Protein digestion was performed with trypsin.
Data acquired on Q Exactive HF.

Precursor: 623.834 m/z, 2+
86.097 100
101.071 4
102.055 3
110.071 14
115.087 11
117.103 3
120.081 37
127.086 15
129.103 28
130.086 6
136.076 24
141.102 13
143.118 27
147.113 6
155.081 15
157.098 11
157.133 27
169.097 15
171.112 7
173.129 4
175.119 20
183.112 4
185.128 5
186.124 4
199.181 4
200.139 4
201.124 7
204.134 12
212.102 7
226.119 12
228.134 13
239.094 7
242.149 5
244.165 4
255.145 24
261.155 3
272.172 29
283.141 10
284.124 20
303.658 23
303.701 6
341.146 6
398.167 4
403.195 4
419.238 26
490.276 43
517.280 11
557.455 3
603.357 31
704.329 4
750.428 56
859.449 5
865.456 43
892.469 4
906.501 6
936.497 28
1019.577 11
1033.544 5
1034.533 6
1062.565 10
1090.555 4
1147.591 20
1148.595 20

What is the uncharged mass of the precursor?
It comes to 1245.653 Da, via (m/z − 1.00728) × 2.

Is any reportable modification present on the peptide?
No, none to report.

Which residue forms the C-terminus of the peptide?
Arginine, symbol R.

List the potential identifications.
VGGPADFLAFPR
Confidence: 99%

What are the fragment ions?
86.097 → immonium L/I
120.081 → immonium F
127.086 → internal GP-28
129.103 → a2
141.102 → internal PA-28
155.081 → internal GP
157.098 → b2
157.133 → internal LA-28
169.097 → internal PA
175.119 → y1
185.128 → internal LA
186.124 → a3
212.102 → internal GGP
226.119 → internal GPA
255.145 → y2-17
272.172 → y2
283.141 → internal GGPA
284.124 → internal PAD
341.146 → internal GPAD
419.238 → y3
490.276 → y4
517.280 → y9(2+)
603.357 → y5
750.428 → y6
865.456 → y7
936.497 → y8
1033.544 → y9
1090.555 → y10
1147.591 → y11
1148.595 → y11 13C

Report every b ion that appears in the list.
b2.

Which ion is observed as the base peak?
Peak at m/z 86.097, assigned immonium L/I: the immonium ion of leucine or isoleucine.

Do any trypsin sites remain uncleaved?
There are none.